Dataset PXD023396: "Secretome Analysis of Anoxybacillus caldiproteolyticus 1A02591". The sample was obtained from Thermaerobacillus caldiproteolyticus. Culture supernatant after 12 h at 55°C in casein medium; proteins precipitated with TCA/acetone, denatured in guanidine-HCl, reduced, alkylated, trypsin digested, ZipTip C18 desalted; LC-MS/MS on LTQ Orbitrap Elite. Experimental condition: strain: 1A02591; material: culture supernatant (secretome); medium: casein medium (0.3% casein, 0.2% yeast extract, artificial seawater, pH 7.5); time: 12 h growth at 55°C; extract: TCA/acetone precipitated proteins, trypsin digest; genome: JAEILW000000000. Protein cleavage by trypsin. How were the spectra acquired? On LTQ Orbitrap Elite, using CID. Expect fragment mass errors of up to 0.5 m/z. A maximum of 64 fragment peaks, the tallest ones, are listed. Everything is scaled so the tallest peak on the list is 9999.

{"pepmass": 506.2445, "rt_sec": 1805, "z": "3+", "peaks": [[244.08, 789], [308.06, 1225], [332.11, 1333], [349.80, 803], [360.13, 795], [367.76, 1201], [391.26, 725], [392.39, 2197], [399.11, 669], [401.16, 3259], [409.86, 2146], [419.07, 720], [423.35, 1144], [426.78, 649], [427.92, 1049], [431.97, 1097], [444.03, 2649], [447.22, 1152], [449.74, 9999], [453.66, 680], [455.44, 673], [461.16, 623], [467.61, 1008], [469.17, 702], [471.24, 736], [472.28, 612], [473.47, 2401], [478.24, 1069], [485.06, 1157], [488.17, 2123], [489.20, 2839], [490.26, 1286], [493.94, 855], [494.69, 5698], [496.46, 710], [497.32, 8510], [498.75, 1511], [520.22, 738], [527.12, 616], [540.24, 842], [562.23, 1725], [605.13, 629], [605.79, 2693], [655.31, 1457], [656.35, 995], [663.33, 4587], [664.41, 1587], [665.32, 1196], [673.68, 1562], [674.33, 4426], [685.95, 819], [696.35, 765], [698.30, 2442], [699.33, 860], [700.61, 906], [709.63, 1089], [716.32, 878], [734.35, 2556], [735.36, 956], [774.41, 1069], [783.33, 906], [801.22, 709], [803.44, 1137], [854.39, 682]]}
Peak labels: {"447.22": "y3+", "562.23": "y4+", "663.33": "y5+", "332.11": "y5++", "734.35": "y6+", "367.76": "y6++", "431.97": "y7++", "496.46": "y8++", "449.74": "y11+++", "709.63": "y12++", "308.06": "b3+", "655.31": "b6+", "783.33": "b7+", "392.39": "b7++", "854.39": "b8+", "427.92": "b8++", "478.24": "b9++", "685.95": "b12++", "664.41": "y5+ iso1", "735.36": "y6+ iso1"}
Sequence: VAHAFEQATDYHK (prob. 0.99)
Mods: none
Chemical formula: C68H97N19O21
Precursor mass error: +0.7 ppm
Share of listed intensity explained: 35%
Cleavages seen: 10 of 12
Taxon: Thermaerobacillus caldiproteolyticus
Stretches of unproven order: A4-F5, Y11-H12